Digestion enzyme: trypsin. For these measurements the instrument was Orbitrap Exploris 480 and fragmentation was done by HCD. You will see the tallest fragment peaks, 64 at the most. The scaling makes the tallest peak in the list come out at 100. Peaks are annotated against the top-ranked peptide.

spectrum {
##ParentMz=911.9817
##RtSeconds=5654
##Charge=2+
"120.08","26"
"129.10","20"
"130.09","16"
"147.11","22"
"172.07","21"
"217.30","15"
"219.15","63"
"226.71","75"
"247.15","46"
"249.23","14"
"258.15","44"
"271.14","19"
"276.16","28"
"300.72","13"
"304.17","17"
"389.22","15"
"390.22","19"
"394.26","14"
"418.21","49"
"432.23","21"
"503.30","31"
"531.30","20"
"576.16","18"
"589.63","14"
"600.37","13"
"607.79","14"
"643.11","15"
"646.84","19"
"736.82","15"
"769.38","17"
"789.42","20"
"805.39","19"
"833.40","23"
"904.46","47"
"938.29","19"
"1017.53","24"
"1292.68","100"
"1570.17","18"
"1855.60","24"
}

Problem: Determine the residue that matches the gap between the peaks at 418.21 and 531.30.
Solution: The spacing of 113.09 matches leucine or isoleucine (L/I), whose residue mass is 113.08.

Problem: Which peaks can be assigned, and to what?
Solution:
* 147.11 = y1
* 276.16 = y2
* 805.39 = y7
* 904.46 = y8
* 1292.68 = y11
* 646.84 = y11++
* 247.15 = b2
* 304.17 = b3
* 418.21 = b4
* 531.30 = b5
* 129.10 = y1-H2O
* 130.09 = y1-NH3
* 258.15 = y2-H2O
* 219.15 = a2
* 503.30 = a5
* 172.07 = internal GN
* 271.14 = internal VGN
* 389.22 = internal PYK
* 120.08 = imm(F)

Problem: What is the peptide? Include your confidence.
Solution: {"FVGNLPYKVEESAIEK": "high, 99%"}

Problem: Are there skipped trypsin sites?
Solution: The sequence shows 1: after K8.